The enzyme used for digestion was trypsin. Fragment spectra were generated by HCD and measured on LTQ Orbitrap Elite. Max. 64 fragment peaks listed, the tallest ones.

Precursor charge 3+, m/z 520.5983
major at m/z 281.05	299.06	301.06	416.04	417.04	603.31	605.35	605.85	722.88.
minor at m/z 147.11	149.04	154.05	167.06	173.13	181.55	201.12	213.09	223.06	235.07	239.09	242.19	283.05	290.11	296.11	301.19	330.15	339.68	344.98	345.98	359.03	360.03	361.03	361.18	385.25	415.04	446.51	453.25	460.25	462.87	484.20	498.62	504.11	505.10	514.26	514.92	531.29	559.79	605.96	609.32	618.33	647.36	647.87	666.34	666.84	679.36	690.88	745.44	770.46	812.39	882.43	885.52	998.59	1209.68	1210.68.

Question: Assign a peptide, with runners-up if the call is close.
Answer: DLERPAEAFAVGER, high

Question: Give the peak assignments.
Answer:
201.12  a2
339.68  y6(2+)
361.18  y3
460.25  y4
514.26  b4
514.92  p-17(3+)
531.29  y5
666.34  y12(2+)
722.88  y13(2+)
882.43  b8

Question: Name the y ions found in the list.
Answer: y3, y4, y5, y6, y12 and y13.

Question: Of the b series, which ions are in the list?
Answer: b4 and b8.

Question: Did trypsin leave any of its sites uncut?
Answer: Zero.